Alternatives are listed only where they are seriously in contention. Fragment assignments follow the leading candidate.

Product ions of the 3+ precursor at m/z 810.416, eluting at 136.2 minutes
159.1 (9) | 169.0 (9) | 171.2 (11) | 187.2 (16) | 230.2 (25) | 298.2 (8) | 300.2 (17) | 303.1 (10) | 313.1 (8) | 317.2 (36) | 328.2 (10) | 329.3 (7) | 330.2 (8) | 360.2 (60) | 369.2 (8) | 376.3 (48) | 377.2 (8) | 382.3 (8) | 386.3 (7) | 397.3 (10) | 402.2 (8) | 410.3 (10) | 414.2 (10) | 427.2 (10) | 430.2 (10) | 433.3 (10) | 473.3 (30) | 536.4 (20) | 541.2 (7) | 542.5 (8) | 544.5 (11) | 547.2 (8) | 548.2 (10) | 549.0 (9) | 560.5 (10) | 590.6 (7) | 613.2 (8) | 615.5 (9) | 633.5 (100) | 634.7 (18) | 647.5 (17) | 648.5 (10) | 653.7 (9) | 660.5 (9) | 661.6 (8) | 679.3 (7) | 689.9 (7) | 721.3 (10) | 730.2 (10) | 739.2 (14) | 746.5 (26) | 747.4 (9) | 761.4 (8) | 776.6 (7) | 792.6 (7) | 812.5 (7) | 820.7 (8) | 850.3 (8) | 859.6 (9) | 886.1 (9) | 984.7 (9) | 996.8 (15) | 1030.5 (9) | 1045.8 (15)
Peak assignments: b2 303.1 | y3++ 317.2 | b3 360.2 | y1 376.3 | y1 iso1 377.2 | b4 473.3 | y2 536.4 | y3 633.5 | y3 iso1 634.7 | b14++ 721.3 | y4 746.5 | y4 iso1 747.4 | y14++ 850.3 | y5 859.6 | y7 1045.8
Interpretation: (ac)-MEGLEENGGVVQVGELLPC(cam)K(tmt)
Match probability: 99%
Bonds covered: 11 of 19
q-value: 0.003
From protein: Zinc finger C2HC domain-containing protein 1A (ZC2HC1A, Q96GY0)
Species: Homo sapiens
Neutral mass: 2428.226 Da

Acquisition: Origin (species): Homo sapiens. Enzymatic digestion was performed using trypsin. Instrument and fragmentation method: Orbitrap Fusion, HCD. Fragment masses are of low resolution, good to about 0.5 m/z.